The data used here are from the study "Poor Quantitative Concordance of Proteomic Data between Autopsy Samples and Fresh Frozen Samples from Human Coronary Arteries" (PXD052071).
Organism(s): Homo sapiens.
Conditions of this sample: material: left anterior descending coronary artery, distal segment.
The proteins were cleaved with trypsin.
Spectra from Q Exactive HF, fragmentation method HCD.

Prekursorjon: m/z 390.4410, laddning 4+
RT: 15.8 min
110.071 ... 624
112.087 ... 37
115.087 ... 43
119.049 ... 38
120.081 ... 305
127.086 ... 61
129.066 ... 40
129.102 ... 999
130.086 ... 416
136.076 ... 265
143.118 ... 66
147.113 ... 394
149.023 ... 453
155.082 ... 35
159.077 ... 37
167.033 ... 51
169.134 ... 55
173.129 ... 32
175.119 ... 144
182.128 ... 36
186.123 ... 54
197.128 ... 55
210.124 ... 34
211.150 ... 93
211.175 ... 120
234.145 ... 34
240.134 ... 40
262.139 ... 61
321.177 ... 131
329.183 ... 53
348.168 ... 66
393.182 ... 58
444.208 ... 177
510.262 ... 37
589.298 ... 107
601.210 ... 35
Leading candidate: KEADPEDGKPVMDK
Match probability: 90%
Calculated monoisotopic mass: 1557.7345 Da
Intensity explained: 44%
Backbone bonds with an ion: 6 of 13
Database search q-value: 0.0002
Protein match: Calpastatin (CAST, P20810)
Position in protein: 444-457
Precursor neutral mass: 1557.735 Da
Matched peaks: 129.102: y(1)-H2O; 130.086: y(1)-NH3; 147.113: y(1); 444.208: b(4); 589.298: y(5); 262.139: y(2); 393.182: y(3); 329.183: b(3); 240.134: b(2)-H2O